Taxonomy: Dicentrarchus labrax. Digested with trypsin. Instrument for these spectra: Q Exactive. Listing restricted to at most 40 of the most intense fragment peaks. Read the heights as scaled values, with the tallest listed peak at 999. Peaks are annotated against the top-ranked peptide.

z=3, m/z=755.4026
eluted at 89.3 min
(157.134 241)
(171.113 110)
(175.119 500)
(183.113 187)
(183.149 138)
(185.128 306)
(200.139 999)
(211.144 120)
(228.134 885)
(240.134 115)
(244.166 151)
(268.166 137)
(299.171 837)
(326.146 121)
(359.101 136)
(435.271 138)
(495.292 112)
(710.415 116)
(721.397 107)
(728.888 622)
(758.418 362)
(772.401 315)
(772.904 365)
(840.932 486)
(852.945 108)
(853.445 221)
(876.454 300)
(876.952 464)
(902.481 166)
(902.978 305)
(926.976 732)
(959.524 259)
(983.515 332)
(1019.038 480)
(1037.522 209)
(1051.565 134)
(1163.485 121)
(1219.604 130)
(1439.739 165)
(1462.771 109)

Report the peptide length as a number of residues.
Its length is 21 residues.

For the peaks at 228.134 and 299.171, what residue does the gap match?
The gap comes to 71.037. The residue that fits is alanine (A), residue mass 71.037.

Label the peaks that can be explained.
200.139: a2
228.134: b2
299.171: b3
926.976: y17²⁺
728.888: y13²⁺
175.119: y1
840.932: y15²⁺
1019.038: y19²⁺
876.952: y16²⁺ M+1
772.904: y14²⁺ M+1
758.418: y6
983.515: y18²⁺
772.401: y14²⁺
185.128: int. IA
876.454: y16²⁺
157.134: int. IA-CO
1439.739: y13-NH3
435.271: y3
1051.565: y9-NH3
495.292: b5-H2O
721.397: b7

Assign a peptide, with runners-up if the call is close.
#1 NIALTAHSPFGSPGRPPELFR | confident, 99%